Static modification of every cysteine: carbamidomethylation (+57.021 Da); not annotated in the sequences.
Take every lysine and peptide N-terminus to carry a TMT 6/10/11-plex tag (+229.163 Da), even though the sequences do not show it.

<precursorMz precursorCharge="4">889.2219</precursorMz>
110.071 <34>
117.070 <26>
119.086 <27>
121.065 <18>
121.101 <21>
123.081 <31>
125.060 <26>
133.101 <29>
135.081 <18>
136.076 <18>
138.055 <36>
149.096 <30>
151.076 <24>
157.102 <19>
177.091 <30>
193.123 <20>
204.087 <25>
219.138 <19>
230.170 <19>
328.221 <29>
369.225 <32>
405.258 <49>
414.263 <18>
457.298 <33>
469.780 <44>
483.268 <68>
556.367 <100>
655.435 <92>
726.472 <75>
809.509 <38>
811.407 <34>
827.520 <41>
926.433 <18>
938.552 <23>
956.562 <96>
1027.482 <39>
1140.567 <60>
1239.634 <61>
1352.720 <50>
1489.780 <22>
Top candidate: VQVVATEVGGSSLSSTADFHLVLTDVNDNPPR
Confidence: fairly confident, 90%
PTMs: only the fixed ones
Elemental formula: C151[13C]4H250N41[15N]O53
Calculated mass: 3552.8263 Da
Error: +9.1 ppm
Intensity explained: 63%
Source protein: Cadherin-17 (Cdh17, Q9R100)
Protein positions: 634-665
Protein's organism: Mus musculus
Observed mass: 3552.858 Da
Peak labels: 369.225 y3 +PPR | 483.268 y4 +N | 811.407 y7 +VND | 926.433 y8 +D | 1027.482 y9 +T | 1140.567 y10 +L | 1239.634 y11 +V | 1352.720 y12 +L | 1489.780 y13 +H | 457.298 b2 +VQ | 556.367 b3 +V | 655.435 b4 +V | 726.472 b5 +A | 827.520 b6 +T | 956.562 b7 +E | 809.509 b6-H2O | 938.552 b7-H2O | 110.071 immonium H | 230.170 intact tag

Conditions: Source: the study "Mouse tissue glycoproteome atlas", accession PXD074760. Species: Mus musculus. The sample: strain: C57BL/6N; material: small intestine; extract: glycopeptide enriched (ZIC-HILIC); sex: 5 male and 5 female mice plus pooled reference in one TMT set. The protease here was trypsin. Mass spectrometer: Orbitrap Exploris 240. Fragmentation method: HCD.